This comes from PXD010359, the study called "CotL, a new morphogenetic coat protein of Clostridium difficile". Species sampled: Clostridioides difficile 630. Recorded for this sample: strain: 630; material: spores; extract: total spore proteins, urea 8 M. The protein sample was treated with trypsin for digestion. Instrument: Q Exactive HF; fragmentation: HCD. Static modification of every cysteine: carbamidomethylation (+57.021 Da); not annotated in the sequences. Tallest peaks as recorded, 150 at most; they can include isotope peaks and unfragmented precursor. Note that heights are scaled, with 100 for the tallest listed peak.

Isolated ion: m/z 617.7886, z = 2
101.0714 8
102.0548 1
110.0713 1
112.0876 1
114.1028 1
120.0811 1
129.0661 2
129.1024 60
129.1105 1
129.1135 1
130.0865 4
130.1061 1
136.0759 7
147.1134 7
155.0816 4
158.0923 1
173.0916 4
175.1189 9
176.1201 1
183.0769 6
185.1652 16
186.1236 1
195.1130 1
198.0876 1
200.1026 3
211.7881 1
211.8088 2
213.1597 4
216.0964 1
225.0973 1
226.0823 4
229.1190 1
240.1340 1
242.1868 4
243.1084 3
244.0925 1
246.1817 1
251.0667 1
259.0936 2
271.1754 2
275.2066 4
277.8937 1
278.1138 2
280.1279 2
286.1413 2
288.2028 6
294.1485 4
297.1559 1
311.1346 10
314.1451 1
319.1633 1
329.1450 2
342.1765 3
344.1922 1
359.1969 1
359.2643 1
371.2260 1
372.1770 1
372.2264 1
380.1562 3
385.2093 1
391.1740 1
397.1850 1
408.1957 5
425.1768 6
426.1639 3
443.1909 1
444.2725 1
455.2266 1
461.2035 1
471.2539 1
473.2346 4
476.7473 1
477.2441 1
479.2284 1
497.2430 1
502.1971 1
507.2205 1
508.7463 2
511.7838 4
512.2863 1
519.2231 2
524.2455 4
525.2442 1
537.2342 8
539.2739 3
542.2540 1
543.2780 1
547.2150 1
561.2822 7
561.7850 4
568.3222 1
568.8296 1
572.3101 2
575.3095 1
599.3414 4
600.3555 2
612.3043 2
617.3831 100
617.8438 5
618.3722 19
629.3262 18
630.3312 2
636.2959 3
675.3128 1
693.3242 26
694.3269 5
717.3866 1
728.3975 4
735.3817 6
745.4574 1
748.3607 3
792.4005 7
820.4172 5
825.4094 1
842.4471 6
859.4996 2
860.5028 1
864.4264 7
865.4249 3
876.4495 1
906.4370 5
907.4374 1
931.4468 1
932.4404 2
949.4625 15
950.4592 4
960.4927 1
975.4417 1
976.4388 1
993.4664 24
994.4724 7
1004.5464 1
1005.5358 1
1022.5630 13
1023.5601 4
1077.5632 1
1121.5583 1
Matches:
- EAQNVGVENM(+15.99)K	near certain, 99%
Modified residues: oxidation on M10; Precursor mass error: -2.7 ppm; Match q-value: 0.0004; From protein: Xaa-Pro dipeptidase (proP, Q185M2); Species: Clostridioides difficile; Measured neutral mass: 1233.563 Da
Explained peaks:
101.0714,Q immonium
102.0548,a1
129.1024,y1-H2O
130.0865,y1-NH3
147.1134,y1
173.0916,a2
183.0769,b2-H2O
286.1413,int. GVE
294.1485,y2
311.1346,b3-H2O
314.1451,int. AQN
329.1450,b3
342.1765,int. QNV
344.1922,y3-CH4SO
385.2093,int. VGVE
408.1957,y3
425.1768,b4-H2O
426.1639,b4-NH3
443.1909,b4
473.2346,y4-CH4SO
508.7463,y9-H2O²⁺
519.2231,y4-H2O
524.2455,b5-H2O
525.2442,b5-H2O 13C
537.2342,y4
542.2540,b5
629.3262,y6-CH4SO
630.3312,y6-CH4SO 13C
636.2959,y5
675.3128,y6-H2O
693.3242,y6
694.3269,y6 13C
728.3975,y7-CH4SO
792.4005,y7
906.4370,y8
907.4374,y8 13C